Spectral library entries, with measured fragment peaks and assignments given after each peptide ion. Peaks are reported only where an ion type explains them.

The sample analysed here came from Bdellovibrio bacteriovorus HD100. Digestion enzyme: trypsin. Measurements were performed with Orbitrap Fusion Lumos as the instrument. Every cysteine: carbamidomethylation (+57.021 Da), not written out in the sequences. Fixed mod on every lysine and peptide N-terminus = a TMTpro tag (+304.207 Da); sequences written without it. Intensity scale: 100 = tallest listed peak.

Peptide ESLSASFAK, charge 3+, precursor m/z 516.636
m=120.080;h=56 = imm F
m=207.113;h=16 = SF-CO internal
m=235.108;h=5 = SF internal
m=305.214;h=24 = intact tag
m=434.257;h=23 = b1
m=434.291;h=5 = y1-NH3
m=451.319;h=100 = y1
m=493.290;h=4 = a2
m=503.278;h=8 = b2-H2O
m=521.288;h=53 = b2
m=522.356;h=100 = y2
m=606.378;h=11 = a3
m=616.364;h=6 = b3-H2O
m=634.371;h=51 = b3
m=669.421;h=21 = y3
m=703.394;h=47 = b4-H2O
m=721.404;h=36 = b4
m=756.456;h=11 = y4
m=774.430;h=7 = b5-H2O
m=792.444;h=21 = b5
m=861.460;h=49 = b6-H2O
m=879.469;h=22 = b6
Certainty: 99%

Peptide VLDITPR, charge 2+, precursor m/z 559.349
m=215.138;h=1 = IT internal
m=254.161;h=2 = y2-H2O
m=255.145;h=28 = y2-NH3
m=272.171;h=16 = y2
m=305.214;h=5 = intact tag
m=355.208;h=1 = y3-H2O
m=356.192;h=5 = y3-NH3
m=373.218;h=6 = y3
m=376.287;h=8 = a1
m=404.282;h=19 = b1
m=468.291;h=7 = y4-H2O
m=486.302;h=100 = y4
m=517.366;h=7 = b2
m=550.341;h=4 = precursor-H2O²⁺
m=584.302;h=2 = y5-NH3
m=601.329;h=4 = y5
m=632.393;h=81 = b3
m=714.412;h=9 = y6
m=717.483;h=2 = a4
m=745.476;h=18 = b4
m=818.524;h=1 = a5
m=828.513;h=3 = b5-H2O
m=846.524;h=12 = b5
Certainty: 99%

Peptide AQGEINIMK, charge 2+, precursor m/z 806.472
m=305.214;h=39 = intact tag
m=348.255;h=17 = a1
m=376.251;h=51 = b1
m=451.319;h=100 = y1
m=476.313;h=5 = a2
m=504.309;h=36 = b2
m=561.330;h=15 = b3
m=582.362;h=63 = y2
m=662.378;h=25 = a4
m=690.373;h=82 = b4
m=695.441;h=19 = y3
m=797.467;h=12 = precursor-H2O²⁺
m=797.961;h=32 = precursor-NH3²⁺
m=803.456;h=42 = b5
m=809.485;h=54 = y4
m=917.499;h=86 = b6
m=922.566;h=26 = y5
m=1002.584;h=7 = a7
m=1030.584;h=69 = b7
m=1051.608;h=7 = y6
m=1108.632;h=18 = y7
m=1161.619;h=28 = b8
m=1236.694;h=21 = y8
Certainty: 99%